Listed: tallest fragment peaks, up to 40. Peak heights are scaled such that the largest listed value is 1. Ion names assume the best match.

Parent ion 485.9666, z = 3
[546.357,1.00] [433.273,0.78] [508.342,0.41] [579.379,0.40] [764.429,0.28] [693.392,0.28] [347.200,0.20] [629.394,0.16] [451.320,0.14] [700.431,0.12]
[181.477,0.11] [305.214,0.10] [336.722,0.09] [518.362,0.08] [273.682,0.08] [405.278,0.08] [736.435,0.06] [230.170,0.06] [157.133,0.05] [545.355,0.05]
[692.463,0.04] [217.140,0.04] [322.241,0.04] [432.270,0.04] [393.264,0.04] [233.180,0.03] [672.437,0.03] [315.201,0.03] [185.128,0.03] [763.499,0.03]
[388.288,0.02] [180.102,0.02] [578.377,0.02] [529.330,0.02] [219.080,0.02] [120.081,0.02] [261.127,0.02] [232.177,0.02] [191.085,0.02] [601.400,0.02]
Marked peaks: internal AL-28 = 157.133 | internal AL = 185.128 | internal M(ox)A-28 = 191.085 | internal M(ox)A = 219.080 | internal LM(ox) = 261.127 | intact tag = 305.214 | a1 = 405.278 | b1 = 433.273 | y1 = 451.320 | y2 = 508.342 | a2 = 518.362 | b2-17 = 529.330 | b2 = 546.357 | y3 = 579.379 | b3-64 = 629.394 | y4 = 692.463 | b3 = 693.392 | b4-64 = 700.431 | a4 = 736.435 | y5 = 763.499 | b4 = 764.429
Peptide: (tmtpro)-QLM(ox)ALAGK(tmtpro)
Confidence in the match: secure
Theoretical neutral mass: 1454.8776 Da
Error: +0.2 ppm
Explained intensity: 81%
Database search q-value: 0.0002

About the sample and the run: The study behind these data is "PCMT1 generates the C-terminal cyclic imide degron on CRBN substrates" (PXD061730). The study's record names Homo sapiens and Mus musculus. The sample: run type: fraction series; material: hippocampus; tmt channels: wild type and Crbn knockout mice (4 each); fraction: 10. Digestion protease: trypsin. The peptide ions were fragmented by HCD; the mass spectrometer was Orbitrap Eclipse.